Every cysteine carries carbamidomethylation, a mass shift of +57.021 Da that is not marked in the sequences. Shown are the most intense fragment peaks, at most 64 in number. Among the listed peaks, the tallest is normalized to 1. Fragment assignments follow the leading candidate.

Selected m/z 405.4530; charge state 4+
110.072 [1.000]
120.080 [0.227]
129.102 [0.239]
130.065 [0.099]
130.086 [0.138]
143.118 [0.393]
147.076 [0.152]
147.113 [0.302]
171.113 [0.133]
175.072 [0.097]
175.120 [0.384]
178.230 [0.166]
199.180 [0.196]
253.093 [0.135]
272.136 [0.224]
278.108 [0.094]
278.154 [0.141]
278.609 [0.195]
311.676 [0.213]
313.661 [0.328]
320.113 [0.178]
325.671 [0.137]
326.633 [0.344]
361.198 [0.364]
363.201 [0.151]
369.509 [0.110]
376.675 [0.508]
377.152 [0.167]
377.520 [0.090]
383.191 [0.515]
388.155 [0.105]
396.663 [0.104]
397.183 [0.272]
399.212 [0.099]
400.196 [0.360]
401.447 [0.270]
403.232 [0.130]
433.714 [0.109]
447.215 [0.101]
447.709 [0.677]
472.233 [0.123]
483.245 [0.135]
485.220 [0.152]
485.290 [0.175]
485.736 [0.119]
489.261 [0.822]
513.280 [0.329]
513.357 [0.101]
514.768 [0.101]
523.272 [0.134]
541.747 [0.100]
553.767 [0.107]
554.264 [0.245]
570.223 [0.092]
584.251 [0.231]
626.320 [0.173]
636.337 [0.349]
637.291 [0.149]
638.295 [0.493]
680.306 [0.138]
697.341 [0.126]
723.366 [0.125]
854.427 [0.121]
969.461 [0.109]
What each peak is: 175.120 -> y1, 361.198 -> y2, 489.261 -> y3, 626.320 -> y4, 313.661 -> y4(2+), 363.201 -> y5(2+), 854.427 -> y6, 969.461 -> y7, 553.767 -> y8(2+), 369.509 -> y8(3+), 272.136 -> b2, 400.196 -> b3, 513.280 -> b4, 325.671 -> b5(2+), 383.191 -> b6(2+), 447.709 -> b7(2+), 377.520 -> b9(3+), 472.233 -> y3-NH3, 253.093 -> internal-HD, 110.072 -> immonium H
Best candidate: RN(+0.98)QLHDEVHQWR (very likely, 85%)
PTMs: deamidation on N2; Chemical formula: C69H103N25O21; Precursor error: +4.2 ppm; From protein: Neuroendocrine convertase 2 (Pcsk2, P21661); Species: Mus musculus; Observed mass: 1617.783 Da; Residues the ladder does not order: R1-N2

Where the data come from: organism=Mus musculus. Digestion enzyme: trypsin. Which instrument and fragmentation? Orbitrap Fusion Lumos and HCD.